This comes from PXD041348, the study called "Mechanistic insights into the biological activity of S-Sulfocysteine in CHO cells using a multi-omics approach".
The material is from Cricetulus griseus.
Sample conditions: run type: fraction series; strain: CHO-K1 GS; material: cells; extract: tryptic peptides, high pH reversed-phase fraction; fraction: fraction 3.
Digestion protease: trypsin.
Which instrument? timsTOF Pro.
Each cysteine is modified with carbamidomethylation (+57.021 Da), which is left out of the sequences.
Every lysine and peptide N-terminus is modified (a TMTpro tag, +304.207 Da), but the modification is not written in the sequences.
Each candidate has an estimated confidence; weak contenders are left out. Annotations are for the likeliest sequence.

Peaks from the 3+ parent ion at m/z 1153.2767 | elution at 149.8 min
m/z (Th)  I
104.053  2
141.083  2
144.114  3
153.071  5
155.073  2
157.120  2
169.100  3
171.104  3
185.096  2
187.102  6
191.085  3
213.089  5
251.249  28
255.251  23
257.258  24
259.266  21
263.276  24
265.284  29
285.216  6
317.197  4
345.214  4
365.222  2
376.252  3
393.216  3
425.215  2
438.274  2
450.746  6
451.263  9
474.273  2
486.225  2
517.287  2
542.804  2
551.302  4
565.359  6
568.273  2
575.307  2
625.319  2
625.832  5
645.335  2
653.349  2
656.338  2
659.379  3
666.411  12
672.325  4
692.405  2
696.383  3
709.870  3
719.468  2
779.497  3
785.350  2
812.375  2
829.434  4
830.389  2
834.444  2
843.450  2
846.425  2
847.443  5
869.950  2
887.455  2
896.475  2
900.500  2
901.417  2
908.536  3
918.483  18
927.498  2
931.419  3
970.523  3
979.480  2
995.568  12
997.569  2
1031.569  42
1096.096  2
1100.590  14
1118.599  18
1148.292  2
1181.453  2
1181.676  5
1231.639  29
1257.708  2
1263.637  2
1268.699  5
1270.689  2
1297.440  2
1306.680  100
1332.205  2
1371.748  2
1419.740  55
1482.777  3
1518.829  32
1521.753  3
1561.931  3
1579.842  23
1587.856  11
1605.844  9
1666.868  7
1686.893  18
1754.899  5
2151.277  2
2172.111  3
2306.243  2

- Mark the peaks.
  565.359 -> y2 | 666.411 -> y3 | 779.497 -> y4 | 908.536 -> y5 | 995.568 -> y6 | 1181.676 -> y8 | 1268.699 -> y9 | 1482.777 -> y11 | 1579.842 -> y12 | 1666.868 -> y13 | 970.523 -> y16^2 | 1270.689 -> y22^2 | 376.252 -> b1 | 659.379 -> b4 | 847.443 -> b6 | 918.483 -> b7 | 1031.569 -> b8 | 1118.599 -> b9 | 1306.680 -> b11 | 1419.740 -> b12 | 1518.829 -> b13 | 1605.844 -> b14 | 1096.096 -> y19-H2O^2 | 829.434 -> b6-H2O | 1100.590 -> b9-H2O | 1231.639 -> b10-H2O | 1587.856 -> b14-H2O | 1686.893 -> b15-H2O | 2172.111 -> b20-H2O | 104.053 -> immonium M

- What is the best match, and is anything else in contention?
  APGETSAISMGIVSVSSPDVSSVSELTNK [secure]

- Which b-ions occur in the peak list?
  b1, b4, b6, b7, b8, b9, b11, b12, b13 and b14.

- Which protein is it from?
  E3 ubiquitin-protein ligase (A0A8C2N3Y1), residues 1475 to 1503 (other genes whose proteins hold it: 3).